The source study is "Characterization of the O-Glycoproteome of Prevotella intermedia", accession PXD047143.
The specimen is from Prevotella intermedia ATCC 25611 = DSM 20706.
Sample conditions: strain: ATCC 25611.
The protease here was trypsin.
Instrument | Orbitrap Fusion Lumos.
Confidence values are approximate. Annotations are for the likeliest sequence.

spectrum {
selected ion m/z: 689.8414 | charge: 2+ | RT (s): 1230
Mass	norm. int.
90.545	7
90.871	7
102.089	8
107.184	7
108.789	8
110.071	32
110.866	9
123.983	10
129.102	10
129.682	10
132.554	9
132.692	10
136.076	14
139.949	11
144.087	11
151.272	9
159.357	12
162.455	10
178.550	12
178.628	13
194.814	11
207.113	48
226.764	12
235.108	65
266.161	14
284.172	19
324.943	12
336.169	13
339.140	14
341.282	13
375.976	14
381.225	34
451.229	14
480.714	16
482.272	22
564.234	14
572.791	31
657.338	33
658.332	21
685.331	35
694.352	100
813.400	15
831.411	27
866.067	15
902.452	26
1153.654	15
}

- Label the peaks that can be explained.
    284.172 y2
  381.225 y3
  482.272 y4
  694.352 y6
  831.411 y7
  902.452 y8
  572.791 y10++
  235.108 b2
  685.331 b6
  129.102 y1-H2O
  266.161 y2-H2O
  813.400 y7-H2O
  207.113 a2
  657.338 a6
  336.169 int(TPH)
  451.229 int(LEAH)
  110.071 imm H
  136.076 imm Y

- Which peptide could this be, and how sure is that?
  AYLEAHPDTPHK
Confidence: 0.99